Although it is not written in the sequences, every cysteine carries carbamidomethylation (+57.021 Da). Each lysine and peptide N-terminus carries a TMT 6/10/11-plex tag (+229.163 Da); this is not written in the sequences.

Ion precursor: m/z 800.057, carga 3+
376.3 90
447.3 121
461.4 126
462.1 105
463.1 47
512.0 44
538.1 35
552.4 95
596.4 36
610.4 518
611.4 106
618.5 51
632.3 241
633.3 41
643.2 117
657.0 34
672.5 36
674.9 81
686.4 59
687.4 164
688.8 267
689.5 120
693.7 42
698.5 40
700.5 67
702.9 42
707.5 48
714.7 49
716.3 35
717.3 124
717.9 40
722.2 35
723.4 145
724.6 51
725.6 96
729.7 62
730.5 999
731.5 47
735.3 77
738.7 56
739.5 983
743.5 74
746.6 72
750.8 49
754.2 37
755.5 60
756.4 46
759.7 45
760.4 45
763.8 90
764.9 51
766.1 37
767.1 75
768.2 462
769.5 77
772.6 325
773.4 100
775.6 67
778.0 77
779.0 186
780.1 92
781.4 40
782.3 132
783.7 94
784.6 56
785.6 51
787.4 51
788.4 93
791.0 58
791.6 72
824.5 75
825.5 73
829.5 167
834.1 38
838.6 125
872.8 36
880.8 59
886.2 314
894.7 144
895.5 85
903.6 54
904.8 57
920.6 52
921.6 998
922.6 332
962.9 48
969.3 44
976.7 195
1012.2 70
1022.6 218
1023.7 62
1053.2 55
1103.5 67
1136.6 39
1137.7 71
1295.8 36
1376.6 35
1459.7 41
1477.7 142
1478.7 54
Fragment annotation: y1 = 376.3, y2 = 447.3, y3 = 610.4, y4 = 723.4, y5 = 824.5, y6 = 921.6, y6^2 = 461.4, y7 = 1022.6, y9 = 1295.8, b3 = 596.4, b7 = 1103.5, b7^2 = 552.4, b8^2 = 632.3, b9 = 1376.6, b9^2 = 688.8, b10 = 1477.7, b10^2 = 739.5, b12^2 = 838.6, b13^2 = 894.7, b14^2 = 976.7, b10-H2O = 1459.7, b10-H2O^2 = 730.5, b11-H2O^2 = 779.0, b12-H2O^2 = 829.5, b13-H2O^2 = 886.2, y3+i = 611.4, y4+i = 724.6, y6+i = 922.6, y7+i = 1023.7, b10+i = 1478.7
Plausible peptides: {"HNN(deam)CM(ox)AECLTPTIYAK": "55%", "HN(deam)NCM(ox)AECLTPTIYAK": "40%"}
Localization is not certain.
Organism: Mus musculus

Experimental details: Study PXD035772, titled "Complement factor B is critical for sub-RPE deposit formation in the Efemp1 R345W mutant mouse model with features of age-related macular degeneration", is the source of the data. Sample species: Mus musculus. Digested with trypsin. Peptides were fragmented with CID and the spectra were recorded on Orbitrap Fusion Lumos. MS2 resolution: low (0.5 m/z tolerance).